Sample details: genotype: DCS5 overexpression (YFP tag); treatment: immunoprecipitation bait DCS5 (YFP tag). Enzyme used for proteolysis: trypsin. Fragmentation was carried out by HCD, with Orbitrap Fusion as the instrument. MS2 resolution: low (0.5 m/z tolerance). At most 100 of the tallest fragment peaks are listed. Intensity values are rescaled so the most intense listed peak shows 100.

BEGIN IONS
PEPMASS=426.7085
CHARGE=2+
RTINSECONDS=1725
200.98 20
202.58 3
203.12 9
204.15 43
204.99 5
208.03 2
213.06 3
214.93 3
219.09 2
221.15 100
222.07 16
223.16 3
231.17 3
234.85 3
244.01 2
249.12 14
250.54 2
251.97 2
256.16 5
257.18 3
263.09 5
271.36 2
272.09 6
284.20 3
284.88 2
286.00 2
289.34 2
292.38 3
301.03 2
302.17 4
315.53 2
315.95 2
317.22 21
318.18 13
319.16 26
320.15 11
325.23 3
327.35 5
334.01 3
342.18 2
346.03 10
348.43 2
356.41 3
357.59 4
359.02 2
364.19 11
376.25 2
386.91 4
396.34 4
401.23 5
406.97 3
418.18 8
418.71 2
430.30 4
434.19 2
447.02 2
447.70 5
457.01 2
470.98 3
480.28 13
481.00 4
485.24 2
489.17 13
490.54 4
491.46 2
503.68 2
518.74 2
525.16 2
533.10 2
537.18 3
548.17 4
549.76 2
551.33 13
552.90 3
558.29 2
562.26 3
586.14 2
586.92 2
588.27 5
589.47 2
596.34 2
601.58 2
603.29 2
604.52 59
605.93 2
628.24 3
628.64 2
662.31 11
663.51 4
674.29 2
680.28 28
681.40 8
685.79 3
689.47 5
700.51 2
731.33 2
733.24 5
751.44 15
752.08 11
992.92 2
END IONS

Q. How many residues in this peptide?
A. It has 8 residues.

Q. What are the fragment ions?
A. 204.15: y2, 221.15: a2, 231.17: b2-18, 249.12: b2, 302.17: y3-17, 319.16: y3, 346.03: b3-18, 364.19: b3, 401.23: y4-17, 489.17: y5, 604.52: y6, 751.44: y7

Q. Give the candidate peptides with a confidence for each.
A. TFDAVDGK, high, 99%

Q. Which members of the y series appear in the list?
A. y2, y3, y5, y6 and y7.

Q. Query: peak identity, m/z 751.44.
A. The identity of the m/z 751.44 peak is y7: the last 7 residues (FDAVDGK), charge 1+.

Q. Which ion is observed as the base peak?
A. m/z: 221.15 | Ion: a2 | Description: the first 2 residues (TF), charge 1+, minus CO